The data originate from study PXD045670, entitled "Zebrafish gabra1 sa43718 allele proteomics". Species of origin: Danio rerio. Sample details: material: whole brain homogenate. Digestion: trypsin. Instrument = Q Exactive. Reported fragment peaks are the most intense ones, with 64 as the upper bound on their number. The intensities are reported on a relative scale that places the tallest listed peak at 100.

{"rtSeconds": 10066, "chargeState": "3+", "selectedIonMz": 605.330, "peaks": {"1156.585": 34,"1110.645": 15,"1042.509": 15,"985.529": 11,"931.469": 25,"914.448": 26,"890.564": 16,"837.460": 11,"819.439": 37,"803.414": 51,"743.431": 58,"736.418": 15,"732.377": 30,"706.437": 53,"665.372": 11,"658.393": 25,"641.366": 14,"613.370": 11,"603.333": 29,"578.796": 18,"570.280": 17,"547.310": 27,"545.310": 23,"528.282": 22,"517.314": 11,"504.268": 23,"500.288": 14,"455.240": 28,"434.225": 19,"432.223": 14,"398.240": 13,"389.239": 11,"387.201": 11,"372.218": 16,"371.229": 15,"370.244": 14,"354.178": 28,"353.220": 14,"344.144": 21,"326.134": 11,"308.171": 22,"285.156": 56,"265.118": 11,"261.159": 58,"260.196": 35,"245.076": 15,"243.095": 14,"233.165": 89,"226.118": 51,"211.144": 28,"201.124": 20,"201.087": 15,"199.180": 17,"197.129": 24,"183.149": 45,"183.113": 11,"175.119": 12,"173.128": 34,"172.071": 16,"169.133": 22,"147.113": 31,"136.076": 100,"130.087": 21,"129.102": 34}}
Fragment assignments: [(147.113, "y1"), (260.196, "y2"), (389.239, "y3"), (504.268, "y4"), (603.333, "y5"), (732.377, "y6"), (803.414, "y7"), (931.469, "y8"), (1156.585, "y10"), (578.796, "y10(2+)"), (261.159, "b2"), (545.310, "b5"), (658.393, "b6"), (129.102, "y1-H2O"), (130.087, "y1-NH3"), (371.229, "y3-H2O"), (914.448, "y8-NH3"), (1042.509, "y9-NH3"), (570.280, "y10-NH3(2+)"), (528.282, "b5-NH3"), (641.366, "b6-NH3"), (233.165, "a2"), (517.314, "a5"), (285.156, "IGN internal"), (326.134, "EVD-H2O internal"), (344.144, "EVD internal"), (354.178, "PQQ internal"), (398.240, "IGNL internal"), (432.223, "FIGN internal")]
Peptide: IFIGNLPQQAEVDELK
Estimated probability: 99%
Chemical formula: C82H132N20O26
Calculated mass: 1812.9622 Da
Intensity explained: 49%
Bonds covered: 11 of 15
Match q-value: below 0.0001
Source protein: RNA-binding motif protein 4.3 (rbm4.3, Q6NXC1)
Precursor neutral mass: 1812.968 Da